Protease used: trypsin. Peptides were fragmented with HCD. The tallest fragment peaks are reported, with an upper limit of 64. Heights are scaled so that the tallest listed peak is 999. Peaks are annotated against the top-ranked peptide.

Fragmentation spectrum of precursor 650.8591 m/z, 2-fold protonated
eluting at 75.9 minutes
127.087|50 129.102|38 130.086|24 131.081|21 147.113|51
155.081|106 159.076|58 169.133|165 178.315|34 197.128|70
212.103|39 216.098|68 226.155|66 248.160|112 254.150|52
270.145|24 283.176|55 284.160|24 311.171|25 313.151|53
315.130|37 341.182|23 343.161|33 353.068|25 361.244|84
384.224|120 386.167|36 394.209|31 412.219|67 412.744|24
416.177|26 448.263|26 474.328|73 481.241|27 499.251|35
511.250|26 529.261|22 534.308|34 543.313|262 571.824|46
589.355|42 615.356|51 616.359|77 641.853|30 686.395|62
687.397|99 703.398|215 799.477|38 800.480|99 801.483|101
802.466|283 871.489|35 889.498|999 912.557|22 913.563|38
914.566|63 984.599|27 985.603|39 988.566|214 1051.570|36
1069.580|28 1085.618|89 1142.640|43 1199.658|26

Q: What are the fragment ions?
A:
ion	m/z
y8	889.498
y7	802.466
y10^2	543.313
y6	703.398
y9	988.566
internal PV-28	169.133
a5	384.224
y2	248.160
internal GP	155.081
y10	1085.618
y3	361.244
y4	474.328
internal PV	197.128
b3	216.098
b5	412.219
b2	159.076
b4	313.151
internal GPV	254.150
y1	147.113
internal GP-28	127.087
y11^2	571.824
y11	1142.640
y5	589.355
internal GGP	212.103
y1-18	129.102
b6	499.251
y8-18	871.489
y10-18^2	534.308
internal NDL	343.161
b5-18	394.209
prec-18^2	641.853
b6-18	481.241
internal SVND	416.177
y12	1199.658
internal GGPV	311.171
y1-17	130.086
internal PVS	284.160
internal GPVS	341.182
a2	131.081

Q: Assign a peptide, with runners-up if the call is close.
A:
1) TGGPVSVNDLLTK	99%
Probable second peptide in the scan: ADQALLAGLAAQR/2 at m/z 649.37, with b3 315.130, b4 386.167, y6 615.356, y7 686.395, y8 799.477, y9 912.557